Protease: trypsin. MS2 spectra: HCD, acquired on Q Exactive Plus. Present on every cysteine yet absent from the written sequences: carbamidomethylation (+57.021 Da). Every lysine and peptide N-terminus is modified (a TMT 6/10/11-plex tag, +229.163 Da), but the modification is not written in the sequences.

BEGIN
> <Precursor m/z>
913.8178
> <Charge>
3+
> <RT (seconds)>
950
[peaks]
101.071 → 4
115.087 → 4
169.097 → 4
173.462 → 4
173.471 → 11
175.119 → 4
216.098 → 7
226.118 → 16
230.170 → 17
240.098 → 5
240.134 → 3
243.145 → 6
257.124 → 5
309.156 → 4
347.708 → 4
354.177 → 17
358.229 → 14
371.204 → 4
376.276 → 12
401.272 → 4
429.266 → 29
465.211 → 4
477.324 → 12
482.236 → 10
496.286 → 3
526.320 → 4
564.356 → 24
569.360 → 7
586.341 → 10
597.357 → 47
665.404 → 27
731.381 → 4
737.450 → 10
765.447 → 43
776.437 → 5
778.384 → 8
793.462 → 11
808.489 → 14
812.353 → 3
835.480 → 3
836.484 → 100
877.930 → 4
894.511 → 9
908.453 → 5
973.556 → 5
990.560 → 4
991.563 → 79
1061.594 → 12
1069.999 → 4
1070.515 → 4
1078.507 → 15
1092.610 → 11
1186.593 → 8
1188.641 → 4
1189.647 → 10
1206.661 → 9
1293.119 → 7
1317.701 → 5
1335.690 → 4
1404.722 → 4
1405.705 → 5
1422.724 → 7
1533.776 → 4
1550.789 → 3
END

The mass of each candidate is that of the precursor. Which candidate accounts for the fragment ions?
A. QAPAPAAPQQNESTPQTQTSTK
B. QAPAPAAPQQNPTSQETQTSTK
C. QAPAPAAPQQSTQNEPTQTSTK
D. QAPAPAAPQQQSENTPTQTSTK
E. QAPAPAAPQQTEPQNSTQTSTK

Selected: D, QAPAPAAPQQQSENTPTQTSTK. Matched b and y ions: 15 for A, 15 for B, 17 for C, 23 for D and 15 for E.

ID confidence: 99%
Peak assignments:
b7 836.48
y7 991.56
b4 597.36
b6 765.45
b2 429.27
y4 665.40
y3 564.36
internal-PQQ 354.18
tag ion 230.17
internal-PQ 226.12
b1 358.23
a7 808.49
b9 1061.59
y1 376.28
y2 477.32
y5 793.46
y8 1092.61
a6 737.45
b10 1189.65
internal-PQQQ 482.24
y6 894.51
y9 1206.66
internal-QS 216.10
a4 569.36
y11 1422.72
y7-H2O 973.56
b11 1317.70
internal-QQ 257.12
y11-NH3 1405.71
y5-NH3 776.44
internal-AP 169.10
a2 401.27
imm. Q 101.07
b3 526.32
b13 1533.78
y9-H2O 1188.64
y10 1335.69
y7++ 496.29
y12 1550.79
internal-APA 240.13